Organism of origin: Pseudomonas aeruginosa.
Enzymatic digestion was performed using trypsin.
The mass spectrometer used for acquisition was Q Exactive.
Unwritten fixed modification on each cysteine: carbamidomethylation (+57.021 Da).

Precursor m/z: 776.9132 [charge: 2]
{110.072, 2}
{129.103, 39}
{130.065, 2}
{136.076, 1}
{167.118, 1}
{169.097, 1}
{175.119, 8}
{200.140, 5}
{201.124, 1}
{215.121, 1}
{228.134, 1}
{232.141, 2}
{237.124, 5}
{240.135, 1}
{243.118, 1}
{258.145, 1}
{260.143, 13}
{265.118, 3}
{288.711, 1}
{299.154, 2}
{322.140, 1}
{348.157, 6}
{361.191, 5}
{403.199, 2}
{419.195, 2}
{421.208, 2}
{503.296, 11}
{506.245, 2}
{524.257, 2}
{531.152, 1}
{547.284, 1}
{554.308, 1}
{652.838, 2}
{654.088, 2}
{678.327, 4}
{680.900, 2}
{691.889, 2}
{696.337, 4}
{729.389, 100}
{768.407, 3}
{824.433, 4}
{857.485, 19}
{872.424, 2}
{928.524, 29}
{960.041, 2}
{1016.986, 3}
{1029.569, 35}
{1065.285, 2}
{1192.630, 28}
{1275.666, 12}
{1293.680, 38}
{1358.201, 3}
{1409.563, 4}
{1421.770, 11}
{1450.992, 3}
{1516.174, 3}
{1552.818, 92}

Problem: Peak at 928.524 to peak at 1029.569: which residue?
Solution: The spacing of 101.045 matches threonine (T), whose residue mass is 101.048.

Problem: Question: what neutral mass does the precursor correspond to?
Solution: A neutral mass of 1551.812 Da follows from (m/z − 1.00728) × 2.

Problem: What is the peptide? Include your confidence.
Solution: MKTYTAKPETVQR
Estimated probability: 0.99
Other possibilities: none in contention

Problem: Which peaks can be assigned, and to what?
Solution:
y1 +R 175.119
y4 +TVQ 503.296
y6 +PE 729.389
y7 +K 857.485
y8 +A 928.524
y9 +T 1029.569
y10 +Y 1192.630
y11 +T 1293.680
y12 +K 1421.770
b2 +MK 260.143
b3 +T 361.191
b4 +Y 524.257
b6 +TA 696.337
b7 +K 824.433
y11-H2O 1275.666
b2-NH3 243.118
b4-H2O 506.245
b6-H2O 678.327
p 1552.818
internal AK 200.140
internal TV 201.124
internal VQ 228.134
internal TY-CO 237.124
internal TY 265.118
Imm-Y 136.076